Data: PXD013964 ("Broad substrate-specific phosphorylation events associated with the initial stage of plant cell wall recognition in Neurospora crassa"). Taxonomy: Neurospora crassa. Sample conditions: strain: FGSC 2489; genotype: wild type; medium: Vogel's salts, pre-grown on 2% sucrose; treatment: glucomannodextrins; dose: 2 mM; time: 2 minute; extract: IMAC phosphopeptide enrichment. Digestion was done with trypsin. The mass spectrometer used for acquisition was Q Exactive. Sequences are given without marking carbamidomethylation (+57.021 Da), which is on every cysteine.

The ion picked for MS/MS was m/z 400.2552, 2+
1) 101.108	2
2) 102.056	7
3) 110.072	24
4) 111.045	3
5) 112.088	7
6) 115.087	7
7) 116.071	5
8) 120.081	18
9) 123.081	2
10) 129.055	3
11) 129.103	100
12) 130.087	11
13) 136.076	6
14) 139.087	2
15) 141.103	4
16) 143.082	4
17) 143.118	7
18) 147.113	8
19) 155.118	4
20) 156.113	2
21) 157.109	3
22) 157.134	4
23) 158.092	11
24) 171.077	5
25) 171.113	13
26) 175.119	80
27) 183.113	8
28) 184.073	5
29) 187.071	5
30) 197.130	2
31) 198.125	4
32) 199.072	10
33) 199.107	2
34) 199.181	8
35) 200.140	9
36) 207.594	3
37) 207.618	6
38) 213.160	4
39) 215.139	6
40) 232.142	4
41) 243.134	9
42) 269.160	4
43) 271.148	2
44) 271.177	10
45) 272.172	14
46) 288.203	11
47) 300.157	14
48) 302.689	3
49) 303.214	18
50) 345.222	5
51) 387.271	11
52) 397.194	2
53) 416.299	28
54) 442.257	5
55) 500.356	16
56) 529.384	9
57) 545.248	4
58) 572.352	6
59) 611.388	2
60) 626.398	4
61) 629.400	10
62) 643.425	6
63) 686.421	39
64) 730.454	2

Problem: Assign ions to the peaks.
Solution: 175.12 -> y1 +R, 288.20 -> y2 +L, 387.27 -> y3 +V, 500.36 -> y4 +L, 629.40 -> y5 +E, 686.42 -> y6 +G, 171.11 -> b2 +LG, 300.16 -> b3 +E, 157.11 -> y1-H2O, 158.09 -> y1-NH3, 271.18 -> y2-NH3, 611.39 -> y5-H2O, 143.12 -> a2, 102.06 -> E immonium, 112.09 -> R-NH3 immonium

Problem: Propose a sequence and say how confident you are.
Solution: LGELVLR
Certainty: firm, 99%

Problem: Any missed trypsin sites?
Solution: None.

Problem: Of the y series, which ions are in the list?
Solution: y1, y2, y3, y4, y5 and y6.